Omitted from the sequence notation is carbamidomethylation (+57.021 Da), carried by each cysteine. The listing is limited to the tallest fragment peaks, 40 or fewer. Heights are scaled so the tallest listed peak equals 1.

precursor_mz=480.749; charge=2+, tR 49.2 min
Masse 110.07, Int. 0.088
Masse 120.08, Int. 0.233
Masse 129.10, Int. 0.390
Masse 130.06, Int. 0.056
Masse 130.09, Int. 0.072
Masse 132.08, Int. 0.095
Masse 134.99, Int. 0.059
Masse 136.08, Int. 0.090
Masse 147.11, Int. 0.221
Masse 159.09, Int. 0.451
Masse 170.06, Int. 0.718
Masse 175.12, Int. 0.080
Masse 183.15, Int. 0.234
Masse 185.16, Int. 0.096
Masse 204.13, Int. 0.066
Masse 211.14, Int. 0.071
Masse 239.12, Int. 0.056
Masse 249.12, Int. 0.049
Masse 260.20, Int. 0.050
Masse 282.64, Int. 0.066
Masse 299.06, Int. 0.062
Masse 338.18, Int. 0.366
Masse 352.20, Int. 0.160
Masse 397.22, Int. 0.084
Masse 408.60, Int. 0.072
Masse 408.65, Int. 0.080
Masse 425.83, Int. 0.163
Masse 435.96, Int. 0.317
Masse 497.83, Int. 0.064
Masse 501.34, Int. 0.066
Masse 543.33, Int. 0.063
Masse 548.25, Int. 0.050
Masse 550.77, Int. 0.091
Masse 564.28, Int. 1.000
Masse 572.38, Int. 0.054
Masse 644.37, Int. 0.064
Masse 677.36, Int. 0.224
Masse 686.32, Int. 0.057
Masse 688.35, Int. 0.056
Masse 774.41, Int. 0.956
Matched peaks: immonium Y 136.08; immonium W 159.09; y1 175.12; int(PL-CO) 183.15; int(PL) 211.14; y4^2 282.64; y2 338.18; b3 397.22; y4 564.28; y5 677.36; y6 774.41
Interpretation: WPLPEYR, 98%
Theoretical neutral mass: 959.4865 Da
Share of listed intensity explained: 50%
Bonds covered: 5 of 6
Species: Homo sapiens
Precursor neutral mass: 959.483 Da
Order not fixed by the main ion series: P4-E5

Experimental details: The sample was taken from Homo sapiens. Cleavage enzyme: trypsin. How were the ions fragmented? By HCD.